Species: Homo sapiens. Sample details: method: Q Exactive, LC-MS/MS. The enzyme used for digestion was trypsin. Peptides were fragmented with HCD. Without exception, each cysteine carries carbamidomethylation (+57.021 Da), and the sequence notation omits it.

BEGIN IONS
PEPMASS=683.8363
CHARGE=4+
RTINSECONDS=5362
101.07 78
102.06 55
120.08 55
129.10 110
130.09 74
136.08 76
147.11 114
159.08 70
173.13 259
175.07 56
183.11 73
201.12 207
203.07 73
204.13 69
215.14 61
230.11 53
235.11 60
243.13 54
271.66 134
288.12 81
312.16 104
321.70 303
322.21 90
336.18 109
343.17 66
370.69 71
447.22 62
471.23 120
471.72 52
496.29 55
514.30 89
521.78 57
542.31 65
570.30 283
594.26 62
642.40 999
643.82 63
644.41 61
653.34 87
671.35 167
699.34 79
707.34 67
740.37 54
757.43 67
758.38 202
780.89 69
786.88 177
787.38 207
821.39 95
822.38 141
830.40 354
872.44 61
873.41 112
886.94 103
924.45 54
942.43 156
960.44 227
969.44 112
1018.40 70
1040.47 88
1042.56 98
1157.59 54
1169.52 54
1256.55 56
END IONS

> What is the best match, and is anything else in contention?
DARQVTSN(+0.98)SLSGTQEDGLDDPRLEK 0.98

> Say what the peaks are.
imm(Q) 101.07
imm(E) 102.06
y1-H2O 129.10
y1-NH3 130.09
y1 147.11
a2 159.08
internal VT-CO 173.13
internal SN(+0.98)-CO 175.07
internal VT-H2O 183.11
internal VT 201.12
internal SN(+0.98) 203.07
internal LE-CO 215.14
internal TQ 230.11
internal LE 243.13
y5 2+ 321.70
b6 2+ 336.18
b3 343.17
b7-H2O 2+ 370.69
b4 471.23
b9-H2O 2+ 471.72
y9 2+ 521.78
b5 570.30
y5 642.40
y11 2+ 643.82
b6-H2O 653.34
b6 671.35
y12-NH3 2+ 699.34
b7-H2O 740.37
y6 757.43
b7 758.38
y14 2+ 786.88
y14 2+ iso1 787.38
y15-H2O 2+ 821.39
y15 2+ 830.40
y7 872.44
b8 873.41
y16 2+ 886.94
b9-H2O 942.43
b9 960.44
y9 1042.56
y10 1157.59

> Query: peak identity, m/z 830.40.
m/z: 830.40 | Ion: y15 2+ | Description: the last 15 residues (SGTQEDGLDDPRLEK), charge 2+

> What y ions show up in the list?
y1, y5, y6, y7, y9, y10, y11, y14, y15 and y16.

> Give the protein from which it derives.
Alpha-2-macroglobulin receptor-associated protein (LRPAP1, P30533), residues 129 to 153.